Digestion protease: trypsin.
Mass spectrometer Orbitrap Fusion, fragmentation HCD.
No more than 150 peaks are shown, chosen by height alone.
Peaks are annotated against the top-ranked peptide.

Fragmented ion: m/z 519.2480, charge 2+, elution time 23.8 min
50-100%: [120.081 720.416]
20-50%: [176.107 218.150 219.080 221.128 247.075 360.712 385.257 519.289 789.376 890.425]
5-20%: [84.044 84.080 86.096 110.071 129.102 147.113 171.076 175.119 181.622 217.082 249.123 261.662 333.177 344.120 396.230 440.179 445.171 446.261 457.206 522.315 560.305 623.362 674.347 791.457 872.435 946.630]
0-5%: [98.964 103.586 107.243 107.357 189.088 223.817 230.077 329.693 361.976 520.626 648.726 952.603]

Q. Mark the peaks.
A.
84.080,immonium K-NH3
86.096,immonium L/I
120.081,immonium F
129.102,y1-H2O
147.113,y1
189.088,int TD-CO
217.082,int TD
218.150,y2
221.128,a2
230.077,int DN
249.123,b2
333.177,y3
344.120,int DNN
445.171,int TDNN
446.261,y4
457.206,int DNNI
560.305,y5
674.347,y6
789.376,y7
890.425,y8

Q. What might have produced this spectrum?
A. FTDNNIDAK
Chance of being right: 99%